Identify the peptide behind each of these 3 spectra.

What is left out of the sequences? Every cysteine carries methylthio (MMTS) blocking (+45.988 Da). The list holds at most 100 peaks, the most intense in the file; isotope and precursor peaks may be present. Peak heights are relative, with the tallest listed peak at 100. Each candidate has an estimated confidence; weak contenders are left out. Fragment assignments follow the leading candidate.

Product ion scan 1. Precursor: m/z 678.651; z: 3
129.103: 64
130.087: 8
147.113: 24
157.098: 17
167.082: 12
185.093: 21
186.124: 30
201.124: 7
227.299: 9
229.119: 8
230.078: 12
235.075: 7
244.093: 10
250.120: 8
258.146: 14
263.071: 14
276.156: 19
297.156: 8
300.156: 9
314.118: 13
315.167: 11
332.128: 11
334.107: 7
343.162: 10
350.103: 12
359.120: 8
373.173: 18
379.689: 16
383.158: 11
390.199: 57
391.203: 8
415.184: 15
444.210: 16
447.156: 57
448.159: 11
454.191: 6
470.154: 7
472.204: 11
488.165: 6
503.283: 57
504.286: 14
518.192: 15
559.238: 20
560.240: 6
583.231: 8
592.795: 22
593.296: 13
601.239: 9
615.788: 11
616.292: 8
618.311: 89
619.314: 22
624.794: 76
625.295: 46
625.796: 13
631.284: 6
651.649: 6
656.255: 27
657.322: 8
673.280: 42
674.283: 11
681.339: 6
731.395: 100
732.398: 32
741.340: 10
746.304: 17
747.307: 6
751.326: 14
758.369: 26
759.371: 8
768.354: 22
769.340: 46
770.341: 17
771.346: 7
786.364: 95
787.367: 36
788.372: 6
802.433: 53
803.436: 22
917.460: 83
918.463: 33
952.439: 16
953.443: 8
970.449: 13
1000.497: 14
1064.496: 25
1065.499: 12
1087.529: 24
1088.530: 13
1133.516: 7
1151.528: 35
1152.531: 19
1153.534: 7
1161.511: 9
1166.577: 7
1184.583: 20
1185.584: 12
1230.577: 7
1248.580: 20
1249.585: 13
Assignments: 147.113: y1; 276.156: y2; 390.199: y3; 503.283: y4; 618.311: y5; 731.395: y6; 802.433: y7; 917.460: y8; 1064.496: y9; 1151.528: y10; 1248.580: y11; 624.794: y11++; 681.339: y12++; 186.124: b2; 315.167: b3; 444.210: b4; 559.238: b5; 673.280: b6; 786.364: b7; 970.449: b9; 129.103: y1-H2O; 130.087: y1-NH3; 258.146: y2-H2O; 373.173: y3-NH3; 1000.497: y9-CH4SO; 1087.529: y10-CH4SO; 1133.516: y10-H2O; 1184.583: y11-CH4SO; 1230.577: y11-H2O; 592.795: y11-CH4SO++; 615.788: y11-H2O++; 297.156: b3-H2O; 656.255: b6-NH3; 768.354: b7-H2O; 769.340: b7-NH3; 952.439: b9-H2O; 758.369: a7; 657.322: precursor-CH4SO+++; 157.098: int. PS-CO; 167.082: int. PS-H2O; 185.093: int. PS; 201.124: int. LD-CO; 229.119: int. LD; 230.078: int. DN; 235.075: int. SM(ox); 244.093: int. NE; 263.071: int. M(ox)D; 300.156: int. DAL; 314.118: int. PSM(ox)-H2O; 332.128: int. PSM(ox); 334.107: int. M(ox)DA; 343.162: int. DNL; 350.103: int. SM(ox)D; 359.120: int. EDN; 415.184: int. DALD; 447.156: int. PSM(ox)D; 472.204: int. EDNL; 488.165: int. EEDN; 518.192: int. PSM(ox)DA; 391.203: y3 iso1; 448.159: int. PSM(ox)D iso1; 504.286: y4 iso1; 560.240: b5 iso1; 593.296: y11-CH4SO++ iso1; 616.292: y11-H2O++ iso1; 619.314: y5 iso1; 625.295: y11++ iso1; 625.796: y11++ iso2; 674.283: b6 iso1; 732.398: y6 iso1; 759.371: a7 iso1; 770.341: b7-NH3 iso1; 771.346: b7-NH3 iso2; 787.367: b7 iso1; 788.372: b7 iso2; 803.436: y7 iso1; 918.463: y8 iso1; 953.443: b9-H2O iso1; 1065.499: y9 iso1; 1088.530: y10-CH4SO iso1; 1152.531: y10 iso1; 1153.534: y10 iso2; 1185.584: y11-CH4SO iso1; 1249.585: y11 iso1
Candidate sequences:
- GKEEDNLPSM(ox)DALDINEK, very strong
Modifications: oxidation on M10
Calculated monoisotopic mass: 2032.9259 Da
Intensity explained: 93%
Cleavages seen: 16 of 17
Neutral mass: 2032.931 Da
Residues the ladder does not order: G1-K2

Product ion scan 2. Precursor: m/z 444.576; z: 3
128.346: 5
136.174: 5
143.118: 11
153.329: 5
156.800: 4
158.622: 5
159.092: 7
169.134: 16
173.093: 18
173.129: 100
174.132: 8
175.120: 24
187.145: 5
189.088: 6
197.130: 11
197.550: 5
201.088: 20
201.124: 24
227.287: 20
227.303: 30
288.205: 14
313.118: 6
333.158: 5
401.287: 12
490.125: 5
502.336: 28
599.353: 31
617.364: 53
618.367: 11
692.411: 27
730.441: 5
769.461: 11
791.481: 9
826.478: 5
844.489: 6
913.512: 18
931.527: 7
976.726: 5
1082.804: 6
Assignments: 175.120: y1; 288.205: y2; 401.287: y3; 502.336: y4; 617.364: y5; 730.441: y6; 844.489: y8; 931.527: y9; 201.124: b2; 599.353: y5-H2O; 769.461: y7-H2O; 826.478: y8-H2O; 913.512: y9-H2O; 173.129: a2; 173.093: int. AE-CO; 201.088: int. AE; 174.132: a2 iso1; 618.367: y5 iso1
Candidate sequences:
- SIAESGGIDTLLR, very strong
Modifications: none
Calculated monoisotopic mass: 1330.7092 Da
Intensity explained: 67%
Cleavages seen: 9 of 12
Neutral mass: 1330.706 Da
Residues the ladder does not order: S1-I2, A3-E4

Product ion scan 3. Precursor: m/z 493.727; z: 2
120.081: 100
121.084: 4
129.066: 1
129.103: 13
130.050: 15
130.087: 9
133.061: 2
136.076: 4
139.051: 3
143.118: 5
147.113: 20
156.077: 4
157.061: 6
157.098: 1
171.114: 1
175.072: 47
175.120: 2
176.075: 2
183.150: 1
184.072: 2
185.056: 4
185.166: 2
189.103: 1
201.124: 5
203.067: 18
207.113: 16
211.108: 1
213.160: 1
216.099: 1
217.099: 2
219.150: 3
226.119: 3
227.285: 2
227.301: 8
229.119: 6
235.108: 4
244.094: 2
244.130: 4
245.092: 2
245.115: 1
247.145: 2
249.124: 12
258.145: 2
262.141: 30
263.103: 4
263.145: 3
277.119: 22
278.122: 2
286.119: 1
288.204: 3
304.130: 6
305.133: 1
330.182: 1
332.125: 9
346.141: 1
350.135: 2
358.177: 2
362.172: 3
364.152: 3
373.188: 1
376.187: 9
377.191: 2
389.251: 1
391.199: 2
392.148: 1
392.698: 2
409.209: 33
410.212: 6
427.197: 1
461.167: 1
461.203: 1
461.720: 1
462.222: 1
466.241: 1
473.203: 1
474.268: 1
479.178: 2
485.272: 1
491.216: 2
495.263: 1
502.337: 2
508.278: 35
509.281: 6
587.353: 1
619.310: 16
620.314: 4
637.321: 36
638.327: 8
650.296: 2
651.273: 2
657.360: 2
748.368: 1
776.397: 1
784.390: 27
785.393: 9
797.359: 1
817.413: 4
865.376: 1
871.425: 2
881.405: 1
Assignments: 147.113: y1; 262.141: y2; 409.209: y3; 508.278: y4; 637.321: y5; 784.390: y6; 392.698: y6++; 871.425: y7; 203.067: b2; 350.135: b3; 479.178: b4; 129.103: y1-H2O; 130.087: y1-NH3; 244.130: y2-H2O; 245.115: y2-NH3; 391.199: y3-H2O; 619.310: y5-H2O; 185.056: b2-H2O; 332.125: b3-H2O; 461.167: b4-H2O; 175.072: a2; 201.124: int. EV-CO; 207.113: int. SF-CO; 211.108: int. EV-H2O; 217.099: int. SF-H2O; 219.150: int. VF-CO; 229.119: int. EV; 235.108: int. SF; 247.145: int. VF; 249.124: int. FE-CO; 263.103: int. FD; 277.119: int. FE; 346.141: int. SFE-H2O; 358.177: int. FEV-H2O; 362.172: int. VFD; 364.152: int. SFE; 376.187: int. FEV; 491.216: int. EVFD; 120.081: imm F; 121.084: imm F iso1; 176.075: a2 iso1; 263.145: y2 iso1; 278.122: int. FE iso1; 377.191: int. FEV iso1; 410.212: y3 iso1; 509.281: y4 iso1; 620.314: y5-H2O iso1; 638.327: y5 iso1; 785.393: y6 iso1
Candidate sequences:
- DSFEVFDK, very strong
Modifications: none
Calculated monoisotopic mass: 985.4393 Da
Intensity explained: 83%
Cleavages seen: 7 of 7
Neutral mass: 985.439 Da
Residues the ladder does not order: none

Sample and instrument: The origin of the sample is Arabidopsis thaliana. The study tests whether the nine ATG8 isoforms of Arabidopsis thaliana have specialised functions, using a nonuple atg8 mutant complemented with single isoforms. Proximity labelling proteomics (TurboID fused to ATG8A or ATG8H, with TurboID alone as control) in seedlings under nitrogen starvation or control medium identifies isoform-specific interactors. Sample conditions: strain: Col-0; material: seedlings, 7-day-old; extract: streptavidin pull-down of biotinylated proteins, on-bead trypsin digest. enzyme=trypsin. MS instrument: Orbitrap Exploris 480 | fragmentation: HCD.